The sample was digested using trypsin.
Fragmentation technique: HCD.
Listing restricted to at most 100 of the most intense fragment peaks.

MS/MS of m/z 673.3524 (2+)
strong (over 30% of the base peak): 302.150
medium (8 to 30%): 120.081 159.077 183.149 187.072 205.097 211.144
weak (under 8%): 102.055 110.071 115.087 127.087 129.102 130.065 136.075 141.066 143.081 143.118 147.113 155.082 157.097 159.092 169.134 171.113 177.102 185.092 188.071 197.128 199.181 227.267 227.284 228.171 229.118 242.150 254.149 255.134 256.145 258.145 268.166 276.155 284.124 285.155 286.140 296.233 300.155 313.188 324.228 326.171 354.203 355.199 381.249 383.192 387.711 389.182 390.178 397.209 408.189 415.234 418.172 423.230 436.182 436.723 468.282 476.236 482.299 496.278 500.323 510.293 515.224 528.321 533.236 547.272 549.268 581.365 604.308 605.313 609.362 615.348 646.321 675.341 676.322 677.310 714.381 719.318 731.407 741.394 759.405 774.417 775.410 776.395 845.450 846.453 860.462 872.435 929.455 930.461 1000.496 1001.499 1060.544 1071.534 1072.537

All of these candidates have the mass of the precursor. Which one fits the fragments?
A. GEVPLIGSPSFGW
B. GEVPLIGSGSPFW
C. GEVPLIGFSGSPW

GEVPLIGFSGSPW, choice C.

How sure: fairly confident
Peaks accounted for: {"102.055": "immonium E", "120.081": "immonium F", "143.118": "int. IG-CO", "157.097": "int. SP-CO", "159.077": "a(2)", "159.092": "immonium W", "169.134": "int. VP-CO", "171.113": "int. IG", "183.149": "int. PL-CO", "185.092": "int. SP", "187.072": "b(2)", "197.128": "int. VP", "205.097": "y(1)", "211.144": "int. PL", "229.118": "int. EV", "258.145": "a(3)", "286.140": "b(3)", "302.150": "y(2)", "324.228": "int. PLI", "326.171": "int. EVP", "355.199": "a(4)", "381.249": "int. PLIG", "383.192": "b(4)", "389.182": "y(3)", "468.282": "a(5)", "496.278": "b(5)", "515.224": "y(5)-H2O", "528.321": "int. PLIGF", "533.236": "y(5)", "581.365": "a(6)", "609.362": "b(6)", "615.348": "int. PLIGFS", "719.318": "y(7)-H2O", "1060.544": "y(10)"}